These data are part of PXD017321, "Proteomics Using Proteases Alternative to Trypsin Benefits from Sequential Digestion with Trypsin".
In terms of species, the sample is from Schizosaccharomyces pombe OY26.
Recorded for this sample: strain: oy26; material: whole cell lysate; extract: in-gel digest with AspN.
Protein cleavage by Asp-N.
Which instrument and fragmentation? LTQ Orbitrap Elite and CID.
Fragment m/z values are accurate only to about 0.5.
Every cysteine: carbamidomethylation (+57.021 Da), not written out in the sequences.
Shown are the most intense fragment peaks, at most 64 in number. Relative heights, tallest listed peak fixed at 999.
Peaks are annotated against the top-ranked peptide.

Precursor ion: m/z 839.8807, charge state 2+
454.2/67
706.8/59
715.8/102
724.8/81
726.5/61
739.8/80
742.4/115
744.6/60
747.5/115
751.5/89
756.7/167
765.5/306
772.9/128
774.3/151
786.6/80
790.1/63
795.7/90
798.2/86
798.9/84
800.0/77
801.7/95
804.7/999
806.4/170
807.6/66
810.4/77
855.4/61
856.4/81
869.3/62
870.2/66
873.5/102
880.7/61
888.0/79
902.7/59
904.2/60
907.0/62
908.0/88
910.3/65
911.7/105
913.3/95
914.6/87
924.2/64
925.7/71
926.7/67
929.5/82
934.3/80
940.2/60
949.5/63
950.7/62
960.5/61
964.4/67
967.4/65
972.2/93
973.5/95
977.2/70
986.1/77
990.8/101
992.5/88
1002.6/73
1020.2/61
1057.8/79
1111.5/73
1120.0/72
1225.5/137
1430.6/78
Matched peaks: y8 at 806.4, y11 at 1111.5, y12 at 1225.5, b4 at 454.2, b7 at 726.5, b8 at 873.5, b9 at 960.5, y10-H2O at 992.5, b8-H2O at 855.4, b8-NH3 at 856.4, b14-H2O at 1430.6
Putative peptide: DQPINTGFSNGDDSVL
Assignment confidence: probable, 90%
Modifications: none; Precursor mass error: -0.8 ppm; From protein: Carboxypeptidase Y (cpy1, O13849); Species: Schizosaccharomyces pombe; Precursor neutral mass: 1677.747 Da